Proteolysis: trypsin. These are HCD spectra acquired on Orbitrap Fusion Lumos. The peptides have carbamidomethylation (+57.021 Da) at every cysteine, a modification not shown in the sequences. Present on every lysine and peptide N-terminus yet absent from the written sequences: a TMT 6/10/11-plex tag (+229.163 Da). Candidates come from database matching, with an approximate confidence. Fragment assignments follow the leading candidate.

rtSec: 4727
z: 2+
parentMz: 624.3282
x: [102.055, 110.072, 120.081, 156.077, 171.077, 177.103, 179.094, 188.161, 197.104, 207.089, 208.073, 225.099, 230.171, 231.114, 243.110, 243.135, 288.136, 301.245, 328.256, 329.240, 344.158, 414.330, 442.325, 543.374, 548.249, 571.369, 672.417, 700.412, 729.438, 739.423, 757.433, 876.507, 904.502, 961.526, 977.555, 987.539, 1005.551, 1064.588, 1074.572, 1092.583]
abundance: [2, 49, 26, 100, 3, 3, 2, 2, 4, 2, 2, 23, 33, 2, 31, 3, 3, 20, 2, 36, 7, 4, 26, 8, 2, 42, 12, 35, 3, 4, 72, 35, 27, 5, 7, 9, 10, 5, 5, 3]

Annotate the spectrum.
102.055 immonium E, 110.072 immonium H, 120.081 immonium F, 156.077 y1, 225.099 y2-H2O, 230.171 whole tag, 243.110 y2, 243.135 LE internal, 301.245 a1, 329.240 b1, 344.158 y3, 414.330 a2, 442.325 b2, 543.374 a3, 548.249 y5, 571.369 b3, 672.417 a4, 700.412 b4, 729.438 a5, 739.423 b5-H2O, 757.433 b5, 876.507 a6, 904.502 b6, 977.555 a7, 987.539 b7-H2O, 1005.551 b7, 1064.588 a8, 1074.572 b8-H2O, 1092.583 b8

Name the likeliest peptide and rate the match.
VLEEGFTSH [almost certain]

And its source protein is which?
Oligopeptidase F (Dhaf_3050, B8G012), residues 341 to 349.

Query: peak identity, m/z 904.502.
The peak at m/z 904.502 belongs to b6, i.e. the first 6 residues (VLEEGF), charge 1+.